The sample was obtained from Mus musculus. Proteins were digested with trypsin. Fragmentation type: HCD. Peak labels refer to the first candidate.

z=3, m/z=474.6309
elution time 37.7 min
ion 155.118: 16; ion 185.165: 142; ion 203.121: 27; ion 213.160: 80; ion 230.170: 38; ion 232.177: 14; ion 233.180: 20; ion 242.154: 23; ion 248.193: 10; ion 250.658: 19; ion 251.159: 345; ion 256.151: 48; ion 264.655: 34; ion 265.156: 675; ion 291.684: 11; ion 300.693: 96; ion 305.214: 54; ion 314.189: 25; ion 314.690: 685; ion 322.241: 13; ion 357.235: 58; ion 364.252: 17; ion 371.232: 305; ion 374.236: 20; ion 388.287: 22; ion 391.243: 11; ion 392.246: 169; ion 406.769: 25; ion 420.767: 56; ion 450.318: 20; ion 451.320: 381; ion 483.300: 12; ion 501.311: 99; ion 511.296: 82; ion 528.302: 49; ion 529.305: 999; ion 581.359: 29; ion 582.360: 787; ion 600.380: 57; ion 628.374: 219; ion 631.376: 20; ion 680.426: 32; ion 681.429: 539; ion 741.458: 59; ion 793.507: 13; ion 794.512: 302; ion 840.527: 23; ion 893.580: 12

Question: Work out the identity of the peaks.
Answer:
  451.320 y1
  582.360 y2
  291.684 y2^2
  681.429 y3
  794.512 y4
  893.580 y5
  392.246 b1
  529.305 b2
  265.156 b2^2
  628.374 b3
  314.690 b3^2
  741.458 b4
  371.232 b4^2
  840.527 b5
  420.767 b5^2
  511.296 b2-H2O
  256.151 b2-H2O^2
  364.252 a1
  501.311 a2
  600.380 a3
  185.165 int. VL-CO
  213.160 int. VL
  305.214 whole tag

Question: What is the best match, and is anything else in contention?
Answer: (+304.21)-SHVLVMK(+304.21)
Match probability: 99%

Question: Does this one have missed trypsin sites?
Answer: Missed cleavages: none.

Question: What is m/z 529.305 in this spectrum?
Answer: The identity of the m/z 529.305 peak is b2: the first 2 residues (SH), charge 1+.

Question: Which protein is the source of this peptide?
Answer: Sodium/potassium-transporting ATPase subunit alpha-2 (Atp1a2, Q6PIE5), residues 499 to 505.

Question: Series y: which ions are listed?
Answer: y1, y2, y3, y4 and y5.